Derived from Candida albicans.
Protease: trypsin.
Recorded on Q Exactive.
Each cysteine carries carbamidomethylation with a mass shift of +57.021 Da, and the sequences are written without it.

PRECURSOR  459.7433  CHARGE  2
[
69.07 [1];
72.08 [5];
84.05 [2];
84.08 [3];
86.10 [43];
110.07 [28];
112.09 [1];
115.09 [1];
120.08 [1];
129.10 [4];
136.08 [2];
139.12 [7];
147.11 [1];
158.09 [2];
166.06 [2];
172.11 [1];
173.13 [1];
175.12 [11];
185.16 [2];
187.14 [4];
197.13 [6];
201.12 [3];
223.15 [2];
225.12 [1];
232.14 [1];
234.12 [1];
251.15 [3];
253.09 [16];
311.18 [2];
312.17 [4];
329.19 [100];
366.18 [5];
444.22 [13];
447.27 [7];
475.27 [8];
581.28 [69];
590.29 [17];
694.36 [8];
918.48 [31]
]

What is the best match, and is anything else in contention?
1. (-17.03)-QIIHDPGR | 0.99

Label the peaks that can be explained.
84.05 a1, 86.10 immonium L/I, 110.07 immonium H, 112.09 immonium R-NH3, 158.09 y1-NH3, 175.12 y1, 197.13 a2, 223.15 int IH-CO, 225.12 b2, 232.14 y2, 251.15 int IH, 253.09 int HD, 311.18 y3-H2O, 312.17 y3-NH3, 329.19 y3, 366.18 int IHD, 444.22 y4, 447.27 a4, 475.27 b4, 581.28 y5, 590.29 b5, 694.36 y6, 918.48 p

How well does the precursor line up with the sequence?
m/z (calc) = 459.7432; error = +0.1 ppm.

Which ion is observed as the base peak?
It is y3 at m/z 329.19: the last 3 residues (PGR), charge 1+.

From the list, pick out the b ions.
b2, b4 and b5.